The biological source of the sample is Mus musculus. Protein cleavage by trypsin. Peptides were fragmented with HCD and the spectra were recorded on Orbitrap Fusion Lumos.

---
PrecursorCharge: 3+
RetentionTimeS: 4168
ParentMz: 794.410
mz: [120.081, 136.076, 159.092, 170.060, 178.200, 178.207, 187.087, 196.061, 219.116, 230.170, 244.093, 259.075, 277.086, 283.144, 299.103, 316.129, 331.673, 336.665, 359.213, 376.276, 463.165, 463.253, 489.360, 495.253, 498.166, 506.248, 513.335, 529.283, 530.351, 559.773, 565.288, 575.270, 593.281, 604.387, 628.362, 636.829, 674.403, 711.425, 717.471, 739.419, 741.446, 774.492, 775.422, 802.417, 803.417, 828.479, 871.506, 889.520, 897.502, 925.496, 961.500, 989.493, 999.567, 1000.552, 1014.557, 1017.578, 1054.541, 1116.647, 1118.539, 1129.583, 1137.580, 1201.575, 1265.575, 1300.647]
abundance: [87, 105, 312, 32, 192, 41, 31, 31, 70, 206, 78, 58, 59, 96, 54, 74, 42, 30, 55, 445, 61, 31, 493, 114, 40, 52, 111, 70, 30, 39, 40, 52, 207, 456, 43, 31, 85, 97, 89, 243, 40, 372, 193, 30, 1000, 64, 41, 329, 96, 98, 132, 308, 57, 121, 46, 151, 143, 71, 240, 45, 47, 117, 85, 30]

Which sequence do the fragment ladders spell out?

The precursor, m/z 794.410 with charge state 3+, has neutral mass 2380.208 Da.

y ladder from the C-terminus, baseline water + proton = 19.018:
y1 376.276: +357.258 = K(+229.16)
y2 489.360: +113.084 = L/I
y3 604.387: +115.027 = D
y4 717.471: +113.084 = L/I
y5 774.492: +57.021 = G
y6 889.520: +115.028 = D
y7 1017.578: +128.058 = Q
y8 1116.647: +99.069 = V
Remainder from the last y ion to MH+: 1264.57 = an open gap

b ions: N-terminus first, starting mass one proton (1.007):
b1 359.213: +358.206 = E with the terminal +229.16
b2 506.248: +147.035 = M(+15.99)
b3 593.281: +87.033 = S
b5 803.417: +210.136 = a gap consistent with L/I + P
b6 989.493: +186.076 = W
b7 1118.539: +129.046 = E
b8 1265.575: +147.036 = M(+15.99)

What the steps support is (tmt)-EM(ox)S{210.136}WEM(ox)VQDGLDLK(tmt); they leave the rest open. I and L are not distinguished.

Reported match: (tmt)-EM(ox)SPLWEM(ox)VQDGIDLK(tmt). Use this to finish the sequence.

210.136: PL, 210.137 by calculation
Calculated mass 2380.206 Da; observed 2380.208 Da.

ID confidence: firm, 99%
Ions assigned:
ion	m/z
Imm-W	159.092
intact tag	230.170
int. QD	244.093
int. EM(ox)-H2O	259.075
int. EM(ox)	277.086
int. WE	316.129
b1	359.213
y1	376.276
int. WEM(ox)	463.165
y2	489.360
b2	506.248
b3-CH4SO	529.283
a3	565.288
b3-H2O	575.270
b3	593.281
y3	604.387
y4	717.471
b5-CH4SO	739.419
y5	774.492
a5	775.422
b5	803.417
y6-H2O	871.506
y6	889.520
b6-CH4SO	925.496
a6	961.500
b6	989.493
y7-H2O	999.567
y7-NH3	1000.552
y7	1017.578
b7-CH4SO	1054.541
y8	1116.647
b7	1118.539
b8-CH4SO	1201.575
b8	1265.575
b9-CH4SO	1300.647